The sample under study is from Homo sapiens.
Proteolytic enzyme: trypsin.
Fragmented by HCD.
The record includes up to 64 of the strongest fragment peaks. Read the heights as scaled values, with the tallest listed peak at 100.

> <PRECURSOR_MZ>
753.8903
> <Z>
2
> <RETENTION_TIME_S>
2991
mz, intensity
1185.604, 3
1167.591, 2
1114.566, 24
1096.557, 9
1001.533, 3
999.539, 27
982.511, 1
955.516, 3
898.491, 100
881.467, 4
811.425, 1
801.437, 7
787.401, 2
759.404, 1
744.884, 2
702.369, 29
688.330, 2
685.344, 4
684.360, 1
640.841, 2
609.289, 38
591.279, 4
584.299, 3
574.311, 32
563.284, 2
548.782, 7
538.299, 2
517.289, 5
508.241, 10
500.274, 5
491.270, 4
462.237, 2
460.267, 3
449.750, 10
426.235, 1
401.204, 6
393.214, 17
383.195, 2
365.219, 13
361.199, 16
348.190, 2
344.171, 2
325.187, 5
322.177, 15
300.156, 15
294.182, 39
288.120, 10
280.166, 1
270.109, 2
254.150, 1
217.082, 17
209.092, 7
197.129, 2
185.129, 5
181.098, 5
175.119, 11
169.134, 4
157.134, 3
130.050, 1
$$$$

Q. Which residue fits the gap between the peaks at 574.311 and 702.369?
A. The two peaks differ by 128.058; this matches glutamine (Q), residue mass 128.059.

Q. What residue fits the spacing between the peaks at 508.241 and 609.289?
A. The residue mass of threonine (T) is 101.048, which matches the gap of 101.048.

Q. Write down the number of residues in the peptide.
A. 14 residues long.

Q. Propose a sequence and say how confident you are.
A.
1. (pyro)-QPLADTPVQGGVWR	0.99

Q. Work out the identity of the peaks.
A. 898.49 -> y8 | 294.18 -> a3 | 609.29 -> b6 | 574.31 -> y5 | 702.37 -> y6 | 999.54 -> y9 | 1114.57 -> y10 | 393.21 -> b4 | 217.08 -> internal-DT | 361.20 -> y2 | 300.16 -> internal-LAD | 322.18 -> b3 | 365.22 -> a4 | 175.12 -> y1 | 288.12 -> internal-ADT | 449.75 -> y8 2+ | 508.24 -> b5 | 1096.56 -> y10-H2O | 209.09 -> b2 | 548.78 -> y10-H2O 2+ | 801.44 -> y7 | 401.20 -> internal-LADT | 500.27 -> y9 2+ | 517.29 -> y4 | 185.13 -> internal-LA | 325.19 -> internal-PVQ | 181.10 -> a2 | 591.28 -> b6-H2O | 881.47 -> y8-NH3 | 685.34 -> y6-NH3 | 491.27 -> y9-H2O 2+ | 169.13 -> internal-PV-CO | 584.30 -> y11-H2O 2+ | 460.27 -> y3 | 1185.60 -> y11 | 157.13 -> internal-LA-CO | 744.88 -> prec-H2O 2+ | 197.13 -> internal-PV | 344.17 -> y2-NH3 | 640.84 -> y12-H2O 2+ | 688.33 -> b7-H2O | 1167.59 -> y11-H2O | 538.30 -> internal-PVQGGV | 787.40 -> b8-H2O | 270.11 -> internal-ADT-H2O | 982.51 -> y9-NH3 | 426.24 -> internal-TPVQ

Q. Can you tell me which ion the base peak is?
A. The signal at m/z 898.491 is annotated y8: the last 8 residues (PVQGGVWR), charge 1+.